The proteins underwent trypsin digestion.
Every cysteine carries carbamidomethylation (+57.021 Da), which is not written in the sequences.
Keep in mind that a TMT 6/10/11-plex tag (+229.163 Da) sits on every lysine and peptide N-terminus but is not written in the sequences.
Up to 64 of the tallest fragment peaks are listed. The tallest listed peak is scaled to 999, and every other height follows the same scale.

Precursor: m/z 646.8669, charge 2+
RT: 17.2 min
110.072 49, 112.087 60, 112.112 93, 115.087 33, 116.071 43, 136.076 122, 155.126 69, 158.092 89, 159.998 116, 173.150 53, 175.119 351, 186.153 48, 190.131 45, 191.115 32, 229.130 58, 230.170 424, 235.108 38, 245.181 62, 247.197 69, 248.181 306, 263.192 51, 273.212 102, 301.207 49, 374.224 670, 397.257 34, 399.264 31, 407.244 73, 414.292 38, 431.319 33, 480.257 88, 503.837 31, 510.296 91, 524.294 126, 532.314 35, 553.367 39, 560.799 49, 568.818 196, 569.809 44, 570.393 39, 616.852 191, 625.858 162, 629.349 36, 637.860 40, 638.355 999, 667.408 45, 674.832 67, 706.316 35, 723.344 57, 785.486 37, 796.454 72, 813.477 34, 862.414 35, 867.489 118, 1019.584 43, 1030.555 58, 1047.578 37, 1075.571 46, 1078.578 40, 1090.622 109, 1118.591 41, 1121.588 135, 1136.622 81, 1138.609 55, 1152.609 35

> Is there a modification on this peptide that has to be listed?
Nope.

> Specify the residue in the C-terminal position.
That is arginine (R).

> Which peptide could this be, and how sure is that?
ALRNEAYAR (confidence 99%)

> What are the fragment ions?
638.355  prec-NH3++
230.170  intact tag
175.119  y1
524.294  b7++
136.076  imm Y
867.489  b6-NH3
273.212  a1
158.092  y1-NH3
480.257  y4
407.244  b5++
796.454  b5-NH3
112.087  imm R-NH3
1030.555  b7-NH3
229.130  y2-NH3
723.344  y6
301.207  b1
667.408  b4-NH3
1019.584  a7
637.860  prec-H2O++
553.367  b3-NH3
570.393  b3
414.292  b2
235.108  AY internal
785.486  a5
1047.578  b7
862.414  y7-NH3
706.316  y6-NH3
813.477  b5

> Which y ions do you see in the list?
y1, y4 and y6.